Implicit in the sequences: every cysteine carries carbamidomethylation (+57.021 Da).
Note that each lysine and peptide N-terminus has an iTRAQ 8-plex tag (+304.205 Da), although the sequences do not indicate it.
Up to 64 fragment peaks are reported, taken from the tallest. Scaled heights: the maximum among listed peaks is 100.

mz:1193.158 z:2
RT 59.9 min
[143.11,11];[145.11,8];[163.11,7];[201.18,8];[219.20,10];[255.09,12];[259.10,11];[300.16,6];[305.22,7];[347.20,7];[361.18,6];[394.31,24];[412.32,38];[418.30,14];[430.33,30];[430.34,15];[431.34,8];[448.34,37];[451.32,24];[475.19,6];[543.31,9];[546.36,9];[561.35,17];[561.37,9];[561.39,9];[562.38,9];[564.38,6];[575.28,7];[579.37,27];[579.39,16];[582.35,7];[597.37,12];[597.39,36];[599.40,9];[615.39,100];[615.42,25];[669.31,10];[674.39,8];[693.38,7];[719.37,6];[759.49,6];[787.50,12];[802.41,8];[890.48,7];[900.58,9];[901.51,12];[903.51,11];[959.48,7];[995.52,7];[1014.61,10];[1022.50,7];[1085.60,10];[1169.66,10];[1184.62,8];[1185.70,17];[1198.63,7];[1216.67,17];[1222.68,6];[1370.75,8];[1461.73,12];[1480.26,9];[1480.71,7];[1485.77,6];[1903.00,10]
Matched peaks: y1 +K = 451.32 | y7 = 1169.66 | y9 +SN = 1370.75 | y10 +D = 1485.77 | b1 +L = 418.30 | b2 +Q = 546.36 | b4 +QL = 787.50 | b5 +I = 900.58 | b8 +DSN = 1216.67 | b7-NH3 = 1085.60
Proposed peptides:
1) LQQLIDSNPVMLFMK (0.90)
Share of listed intensity explained: 14% | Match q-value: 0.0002

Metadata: The origin of the sample is Arachis hypogaea. Digestion was done with trypsin. The instrument in this experiment was TripleTOF 5600.